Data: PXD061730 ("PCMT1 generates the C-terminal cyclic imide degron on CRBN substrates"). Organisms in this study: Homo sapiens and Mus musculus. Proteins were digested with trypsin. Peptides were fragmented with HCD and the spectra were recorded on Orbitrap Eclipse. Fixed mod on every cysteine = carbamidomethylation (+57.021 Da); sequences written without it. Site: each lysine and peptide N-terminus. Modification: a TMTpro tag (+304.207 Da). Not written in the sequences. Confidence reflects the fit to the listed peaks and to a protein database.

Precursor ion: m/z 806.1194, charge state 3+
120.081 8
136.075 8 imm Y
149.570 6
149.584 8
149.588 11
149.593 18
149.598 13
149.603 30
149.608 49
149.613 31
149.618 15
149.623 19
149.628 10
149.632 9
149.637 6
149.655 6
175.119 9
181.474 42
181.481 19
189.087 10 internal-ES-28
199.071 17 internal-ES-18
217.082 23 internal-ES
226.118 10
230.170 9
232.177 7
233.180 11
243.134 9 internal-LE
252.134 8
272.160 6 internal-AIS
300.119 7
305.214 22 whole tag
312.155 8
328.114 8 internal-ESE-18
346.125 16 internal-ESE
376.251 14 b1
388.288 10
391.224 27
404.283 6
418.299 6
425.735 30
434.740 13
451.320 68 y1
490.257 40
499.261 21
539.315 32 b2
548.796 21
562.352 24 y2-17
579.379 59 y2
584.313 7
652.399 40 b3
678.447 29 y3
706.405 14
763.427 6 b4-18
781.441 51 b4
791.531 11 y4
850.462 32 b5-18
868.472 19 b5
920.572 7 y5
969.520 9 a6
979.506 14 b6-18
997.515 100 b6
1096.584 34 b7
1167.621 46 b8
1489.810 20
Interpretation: AYLESEVAISEELVQK 0.99
Modified residues: only the fixed ones; Precursor error: -1.3 ppm; Intensity explained: 55%; Residues whose order the peaks leave open: I9-E11